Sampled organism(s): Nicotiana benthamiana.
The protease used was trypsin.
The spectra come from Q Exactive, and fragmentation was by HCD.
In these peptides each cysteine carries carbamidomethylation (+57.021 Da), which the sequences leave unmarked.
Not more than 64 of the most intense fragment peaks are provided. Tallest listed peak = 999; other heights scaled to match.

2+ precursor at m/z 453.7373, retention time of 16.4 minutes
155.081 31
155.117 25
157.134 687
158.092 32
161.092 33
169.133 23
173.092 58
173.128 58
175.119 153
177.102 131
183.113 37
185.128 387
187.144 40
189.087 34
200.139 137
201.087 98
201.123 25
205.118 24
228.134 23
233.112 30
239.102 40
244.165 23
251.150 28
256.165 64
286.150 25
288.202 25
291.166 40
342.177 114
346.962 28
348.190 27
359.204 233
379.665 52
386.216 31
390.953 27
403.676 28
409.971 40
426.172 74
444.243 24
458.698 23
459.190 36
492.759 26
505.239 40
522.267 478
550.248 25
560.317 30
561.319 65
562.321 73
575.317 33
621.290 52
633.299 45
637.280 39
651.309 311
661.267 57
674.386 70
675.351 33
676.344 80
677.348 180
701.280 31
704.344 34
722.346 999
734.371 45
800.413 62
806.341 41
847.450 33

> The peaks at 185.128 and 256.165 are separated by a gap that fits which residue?
Peak-to-peak difference 71.037; matches alanine (A), residue mass 71.037.

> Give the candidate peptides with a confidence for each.
ALAEYPSR
How sure: very strong
Close rivals: none

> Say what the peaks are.
* 722.346 = y6
* 157.134 = a2
* 522.267 = y4
* 185.128 = b2
* 651.309 = y5
* 359.204 = y3
* 175.119 = y1
* 342.177 = y3-NH3
* 201.087 = int AE
* 256.165 = b3
* 173.092 = int AE-CO
* 633.299 = y5-H2O
* 505.239 = y4-NH3
* 158.092 = y1-NH3

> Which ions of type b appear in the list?
b2 and b3.

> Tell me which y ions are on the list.
y1, y3, y4, y5 and y6.

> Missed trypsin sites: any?
Missed sites: 0.

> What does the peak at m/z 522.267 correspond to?
m/z 522.267, ion y4, the last 4 residues (YPSR), charge 1+.